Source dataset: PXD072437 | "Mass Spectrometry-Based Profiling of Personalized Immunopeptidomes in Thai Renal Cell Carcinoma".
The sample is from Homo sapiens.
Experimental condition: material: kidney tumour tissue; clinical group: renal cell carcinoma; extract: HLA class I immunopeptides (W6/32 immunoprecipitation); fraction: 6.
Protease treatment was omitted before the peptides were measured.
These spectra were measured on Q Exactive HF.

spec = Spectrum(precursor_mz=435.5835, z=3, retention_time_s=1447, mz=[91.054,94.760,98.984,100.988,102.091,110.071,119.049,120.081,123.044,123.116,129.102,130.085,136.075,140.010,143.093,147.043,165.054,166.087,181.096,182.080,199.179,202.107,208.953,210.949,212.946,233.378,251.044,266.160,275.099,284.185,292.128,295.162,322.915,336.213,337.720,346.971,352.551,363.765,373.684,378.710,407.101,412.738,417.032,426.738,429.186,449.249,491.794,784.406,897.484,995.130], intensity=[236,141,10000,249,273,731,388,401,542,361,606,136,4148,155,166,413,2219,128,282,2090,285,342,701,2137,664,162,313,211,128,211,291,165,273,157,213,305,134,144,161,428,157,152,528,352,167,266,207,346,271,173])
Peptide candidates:
1. YQHKNLLILY (prob. 98%)
Calculated mass: 1303.7289 Da | Error: -0.1 ppm | Cleavages seen: 6 of 9 | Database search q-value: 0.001 | Observed mass: 1303.729 Da
Assigned peaks:
mz,ion
110.071,H immonium
136.075,Y immonium
182.080,y1+
275.099,b2-NH3+
292.128,b2+
295.162,y2+
429.186,b3+
449.249,b7++
784.406,b6+
897.484,b7+